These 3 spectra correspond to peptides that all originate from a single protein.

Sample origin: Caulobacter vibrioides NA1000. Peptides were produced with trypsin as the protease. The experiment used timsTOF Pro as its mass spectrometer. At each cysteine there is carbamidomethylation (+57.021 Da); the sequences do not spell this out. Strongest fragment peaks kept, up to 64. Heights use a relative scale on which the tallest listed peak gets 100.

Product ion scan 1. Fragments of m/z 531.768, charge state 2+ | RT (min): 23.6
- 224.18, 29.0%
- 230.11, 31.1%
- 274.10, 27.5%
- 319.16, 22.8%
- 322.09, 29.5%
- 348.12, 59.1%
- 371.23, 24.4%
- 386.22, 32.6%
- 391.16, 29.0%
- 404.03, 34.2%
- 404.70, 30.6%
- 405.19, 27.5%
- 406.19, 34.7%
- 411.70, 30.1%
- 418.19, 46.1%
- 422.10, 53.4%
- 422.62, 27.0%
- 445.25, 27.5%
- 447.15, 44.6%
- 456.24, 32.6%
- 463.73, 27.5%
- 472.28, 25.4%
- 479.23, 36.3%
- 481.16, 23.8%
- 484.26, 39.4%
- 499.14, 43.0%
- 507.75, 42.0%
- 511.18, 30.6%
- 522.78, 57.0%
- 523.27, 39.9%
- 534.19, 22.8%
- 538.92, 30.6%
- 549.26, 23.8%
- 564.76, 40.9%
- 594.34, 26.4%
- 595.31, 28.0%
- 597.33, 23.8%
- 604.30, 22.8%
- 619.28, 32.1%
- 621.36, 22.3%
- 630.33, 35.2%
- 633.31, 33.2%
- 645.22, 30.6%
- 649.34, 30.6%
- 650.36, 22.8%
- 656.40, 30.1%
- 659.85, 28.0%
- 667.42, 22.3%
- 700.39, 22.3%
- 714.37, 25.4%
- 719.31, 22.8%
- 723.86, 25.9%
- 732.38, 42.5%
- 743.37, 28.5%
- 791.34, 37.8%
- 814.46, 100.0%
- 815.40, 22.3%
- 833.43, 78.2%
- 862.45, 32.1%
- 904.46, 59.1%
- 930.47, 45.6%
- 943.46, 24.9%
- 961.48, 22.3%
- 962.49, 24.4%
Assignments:
619.28 → y5
732.38 → y6 +L
833.43 → y7 +T
904.46 → y8 +A
961.48 → y9 +G
230.11 → b3 +TGA
814.46 → b8
714.37 → y6-H2O
815.40 → y7-H2O
943.46 → y9-H2O
667.42 → b7-H2O
456.24 → b9-H2O++
371.23 → int. KLE
962.49 → y9 isotope
Best match: TGATLKLEDD
Estimated confidence: 99%

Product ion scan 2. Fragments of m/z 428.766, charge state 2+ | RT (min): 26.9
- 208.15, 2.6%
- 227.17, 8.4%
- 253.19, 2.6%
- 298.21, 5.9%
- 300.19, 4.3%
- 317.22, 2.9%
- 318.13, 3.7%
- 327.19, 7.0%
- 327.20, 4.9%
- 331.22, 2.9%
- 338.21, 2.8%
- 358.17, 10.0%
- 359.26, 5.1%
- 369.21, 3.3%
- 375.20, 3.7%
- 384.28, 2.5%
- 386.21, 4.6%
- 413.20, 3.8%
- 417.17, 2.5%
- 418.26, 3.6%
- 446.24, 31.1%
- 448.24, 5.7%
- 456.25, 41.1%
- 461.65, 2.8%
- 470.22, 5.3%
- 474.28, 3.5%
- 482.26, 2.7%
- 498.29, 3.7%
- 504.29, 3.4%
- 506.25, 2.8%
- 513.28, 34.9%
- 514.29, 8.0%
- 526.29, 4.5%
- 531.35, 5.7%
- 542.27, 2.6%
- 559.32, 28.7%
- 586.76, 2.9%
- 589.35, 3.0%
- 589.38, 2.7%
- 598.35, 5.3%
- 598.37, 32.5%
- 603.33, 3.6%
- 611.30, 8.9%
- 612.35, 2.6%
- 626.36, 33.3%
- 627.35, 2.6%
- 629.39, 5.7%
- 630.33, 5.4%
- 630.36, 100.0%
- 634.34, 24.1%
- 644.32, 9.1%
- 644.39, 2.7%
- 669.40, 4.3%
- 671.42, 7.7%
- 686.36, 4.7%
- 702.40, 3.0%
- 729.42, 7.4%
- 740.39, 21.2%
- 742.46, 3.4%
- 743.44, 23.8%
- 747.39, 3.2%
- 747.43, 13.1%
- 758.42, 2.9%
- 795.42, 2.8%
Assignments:
375.20 → y3 +AER
446.24 → y4 +A
559.32 → y5 +I
630.36 → y6 +A
743.44 → y7 +L
227.17 → b2 +IL
298.21 → b3 +A
358.17 → y3-NH3
612.35 → y6-H2O
Best match: ILAIAAER
Estimated confidence: 99%

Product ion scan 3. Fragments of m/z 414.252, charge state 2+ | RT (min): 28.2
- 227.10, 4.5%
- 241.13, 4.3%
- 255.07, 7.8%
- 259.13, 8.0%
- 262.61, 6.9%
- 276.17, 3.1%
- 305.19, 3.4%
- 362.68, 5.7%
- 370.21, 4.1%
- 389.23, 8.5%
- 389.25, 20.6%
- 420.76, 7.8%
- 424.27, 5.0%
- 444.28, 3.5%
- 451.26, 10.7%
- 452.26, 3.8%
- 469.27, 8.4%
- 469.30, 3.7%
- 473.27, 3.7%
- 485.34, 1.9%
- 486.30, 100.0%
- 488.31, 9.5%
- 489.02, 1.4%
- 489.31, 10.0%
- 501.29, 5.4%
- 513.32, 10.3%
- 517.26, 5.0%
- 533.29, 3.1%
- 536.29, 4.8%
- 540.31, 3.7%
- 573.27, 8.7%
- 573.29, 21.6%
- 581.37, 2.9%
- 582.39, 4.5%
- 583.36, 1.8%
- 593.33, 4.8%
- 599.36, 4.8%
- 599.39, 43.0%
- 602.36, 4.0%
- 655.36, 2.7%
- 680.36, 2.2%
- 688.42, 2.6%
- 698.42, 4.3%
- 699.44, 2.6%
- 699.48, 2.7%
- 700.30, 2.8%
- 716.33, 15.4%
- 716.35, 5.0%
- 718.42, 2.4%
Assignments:
276.17 → y2 +TR
389.25 → y3 +L
486.30 → y4 +P
599.39 → y5 +L
469.27 → y4-NH3
581.37 → y5-H2O
Best match: EVLPLTR
Estimated confidence: 98%

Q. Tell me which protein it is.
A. PepSY superfamily protein (CCNA_01361, A0A0H3C6C0).

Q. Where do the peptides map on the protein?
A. EVLPLTR (50-56), ILAIAAER (57-64), TGATLKLEDD (104-113).

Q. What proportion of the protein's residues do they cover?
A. Covered residues: 25/113 (22%).